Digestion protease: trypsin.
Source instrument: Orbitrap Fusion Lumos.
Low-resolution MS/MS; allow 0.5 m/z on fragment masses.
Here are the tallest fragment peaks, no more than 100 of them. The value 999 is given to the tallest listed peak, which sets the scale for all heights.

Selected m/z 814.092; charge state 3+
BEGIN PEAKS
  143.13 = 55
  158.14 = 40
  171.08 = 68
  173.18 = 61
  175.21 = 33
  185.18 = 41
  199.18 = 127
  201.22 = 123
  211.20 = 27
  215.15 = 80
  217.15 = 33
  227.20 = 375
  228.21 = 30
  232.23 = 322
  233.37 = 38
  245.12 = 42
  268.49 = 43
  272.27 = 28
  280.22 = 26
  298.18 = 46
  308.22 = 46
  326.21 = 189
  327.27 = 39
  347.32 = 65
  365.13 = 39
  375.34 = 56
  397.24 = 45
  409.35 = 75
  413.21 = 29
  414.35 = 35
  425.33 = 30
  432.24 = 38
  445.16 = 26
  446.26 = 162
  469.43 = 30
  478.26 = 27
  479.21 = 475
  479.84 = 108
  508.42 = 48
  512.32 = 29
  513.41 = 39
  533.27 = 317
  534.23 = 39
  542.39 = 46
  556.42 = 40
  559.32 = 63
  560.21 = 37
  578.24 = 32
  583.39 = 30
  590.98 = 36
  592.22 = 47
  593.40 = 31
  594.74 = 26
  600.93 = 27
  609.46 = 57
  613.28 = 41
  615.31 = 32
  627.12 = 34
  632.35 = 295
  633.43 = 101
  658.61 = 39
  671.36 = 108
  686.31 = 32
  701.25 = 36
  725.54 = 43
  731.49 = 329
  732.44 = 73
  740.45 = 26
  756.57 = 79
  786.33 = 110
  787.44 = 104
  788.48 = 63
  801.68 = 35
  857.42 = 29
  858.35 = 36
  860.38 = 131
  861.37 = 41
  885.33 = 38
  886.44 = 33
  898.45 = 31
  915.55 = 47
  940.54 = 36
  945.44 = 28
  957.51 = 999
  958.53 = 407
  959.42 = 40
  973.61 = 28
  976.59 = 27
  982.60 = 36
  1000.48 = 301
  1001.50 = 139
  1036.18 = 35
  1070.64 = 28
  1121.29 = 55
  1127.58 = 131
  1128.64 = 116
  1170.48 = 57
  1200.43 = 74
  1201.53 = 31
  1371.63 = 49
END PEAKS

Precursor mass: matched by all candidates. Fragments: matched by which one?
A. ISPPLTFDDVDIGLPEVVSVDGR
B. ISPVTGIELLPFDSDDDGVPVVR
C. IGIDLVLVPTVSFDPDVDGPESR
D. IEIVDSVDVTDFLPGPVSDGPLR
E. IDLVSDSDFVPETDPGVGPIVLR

Chosen: A (ISPPLTFDDVDIGLPEVVSVDGR).

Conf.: 99%
Peak assignments:
* 173.18 = a2
* 175.21 = y1
* 201.22 = b2
* 232.23 = y2
* 280.22 = b3-18
* 298.18 = b3
* 347.32 = y3
* 446.26 = y4
* 479.21 = y9(2+)
* 508.42 = b5
* 533.27 = y5
* 534.23 = y5+i
* 609.46 = b6
* 632.35 = y6
* 633.43 = y6+i
* 731.49 = y7
* 732.44 = y7+i
* 756.57 = b7
* 860.38 = y8
* 861.37 = y8+i
* 957.51 = y9
* 958.53 = y9+i
* 1070.64 = y10
* 1127.58 = y11
* 1128.64 = y11+i